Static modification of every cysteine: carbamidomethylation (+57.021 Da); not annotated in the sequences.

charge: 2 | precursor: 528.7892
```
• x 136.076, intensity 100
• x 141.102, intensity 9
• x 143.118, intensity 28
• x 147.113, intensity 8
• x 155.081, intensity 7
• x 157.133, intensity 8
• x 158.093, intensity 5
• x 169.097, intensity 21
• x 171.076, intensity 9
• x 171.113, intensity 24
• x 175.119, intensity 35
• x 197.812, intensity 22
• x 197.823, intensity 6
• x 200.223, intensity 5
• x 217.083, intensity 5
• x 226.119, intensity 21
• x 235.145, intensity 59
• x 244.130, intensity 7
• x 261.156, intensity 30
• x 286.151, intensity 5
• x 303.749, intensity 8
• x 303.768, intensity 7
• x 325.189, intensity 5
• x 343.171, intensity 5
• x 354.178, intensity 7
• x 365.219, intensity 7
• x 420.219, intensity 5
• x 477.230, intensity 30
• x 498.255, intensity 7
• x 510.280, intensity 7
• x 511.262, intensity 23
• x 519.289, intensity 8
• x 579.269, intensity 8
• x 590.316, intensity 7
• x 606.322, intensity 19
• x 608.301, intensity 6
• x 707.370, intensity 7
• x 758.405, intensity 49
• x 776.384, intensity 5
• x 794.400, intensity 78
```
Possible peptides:
1. VAQPAITDNK 99%
Modifications: none
Molecular formula: C45H77N13O16
Precursor mass error: +2.6 ppm
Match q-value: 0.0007
From protein: Filamin A (FLNA, F7BH02)
Organism: Equus caballus
Order not shown by the fragments: V1-A2, P4-A5, T7-D8
Ion assignments: {"y1": 147.113, "y2": 261.156, "y4": 477.230, "y5": 590.316, "y7": 758.405, "b2": 171.113, "y2-NH3": 244.130, "a2": 143.118, "internal PAITD": 498.255}
Likely also present: VYSTSVTGSR, 2+, precursor 528.77. Ions: y1 175.119, y4 420.219, y5 519.289, y6 606.322, y7 707.370, y8 794.400

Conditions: The sample comes from Equus caballus. Recorded for this sample: material: dental pulp of cheek tooth; extract: guanidine hydrochloride extract. Protein digestion was performed with trypsin. MS used: Q Exactive HF.